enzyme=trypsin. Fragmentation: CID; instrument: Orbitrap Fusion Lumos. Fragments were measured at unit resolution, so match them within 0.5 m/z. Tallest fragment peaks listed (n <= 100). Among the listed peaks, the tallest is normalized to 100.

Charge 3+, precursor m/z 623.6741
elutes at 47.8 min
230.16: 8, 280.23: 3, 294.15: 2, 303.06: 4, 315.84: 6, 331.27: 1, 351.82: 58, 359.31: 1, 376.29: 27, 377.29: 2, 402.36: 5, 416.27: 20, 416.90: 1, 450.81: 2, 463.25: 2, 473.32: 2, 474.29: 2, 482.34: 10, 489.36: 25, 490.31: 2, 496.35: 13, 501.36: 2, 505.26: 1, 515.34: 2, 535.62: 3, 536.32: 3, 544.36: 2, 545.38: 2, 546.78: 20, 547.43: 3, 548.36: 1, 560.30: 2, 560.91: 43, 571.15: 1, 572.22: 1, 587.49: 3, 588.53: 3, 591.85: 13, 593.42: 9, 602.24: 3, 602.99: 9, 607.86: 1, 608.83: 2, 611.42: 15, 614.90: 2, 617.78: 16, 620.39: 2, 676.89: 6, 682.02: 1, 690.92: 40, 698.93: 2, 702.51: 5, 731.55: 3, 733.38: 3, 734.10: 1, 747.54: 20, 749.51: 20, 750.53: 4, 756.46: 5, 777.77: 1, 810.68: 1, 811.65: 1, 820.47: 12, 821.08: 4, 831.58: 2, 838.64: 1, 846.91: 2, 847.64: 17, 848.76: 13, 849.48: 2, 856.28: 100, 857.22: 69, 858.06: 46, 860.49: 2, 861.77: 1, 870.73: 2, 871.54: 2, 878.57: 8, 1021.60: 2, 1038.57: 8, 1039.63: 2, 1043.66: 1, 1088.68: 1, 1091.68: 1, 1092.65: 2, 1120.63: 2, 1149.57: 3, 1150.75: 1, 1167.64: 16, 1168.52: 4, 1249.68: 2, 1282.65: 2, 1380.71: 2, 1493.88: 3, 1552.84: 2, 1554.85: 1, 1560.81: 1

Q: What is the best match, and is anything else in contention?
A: [TMT6plex]-K[TMT6plex]DEC[Carbamidomethyl]EEMLK[TMT6plex] - firm, 99%

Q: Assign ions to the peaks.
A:
| m/z | ion |
|---|---|
| 351.82 | b2(2+) |
| 376.29 | y1 |
| 377.29 | y1 13C |
| 416.27 | b3(2+) |
| 489.36 | y2 |
| 490.31 | y2 13C |
| 496.35 | b4(2+) |
| 560.91 | b5(2+) |
| 587.49 | b1 |
| 617.78 | precursor-H2O(3+) |
| 690.92 | b7(2+) |
| 702.51 | b2 |
| 731.55 | y4-H2O |
| 747.54 | b8(2+) |
| 749.51 | y4 |
| 750.53 | y4 13C |
| 878.57 | y5 |
| 1038.57 | y6 |
| 1039.63 | y6 13C |
| 1120.63 | b5 |
| 1149.57 | y7-H2O |
| 1150.75 | y7-H2O 13C |
| 1167.64 | y7 |
| 1168.52 | y7 13C |
| 1249.68 | b6 |
| 1282.65 | y8 |
| 1380.71 | b7 |
| 1493.88 | b8 |

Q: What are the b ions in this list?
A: b1, b2, b3, b4, b5, b6, b7 and b8.

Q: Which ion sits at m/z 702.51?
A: Ion b2 is the peak at m/z 702.51: the first 2 residues (KD), charge 1+.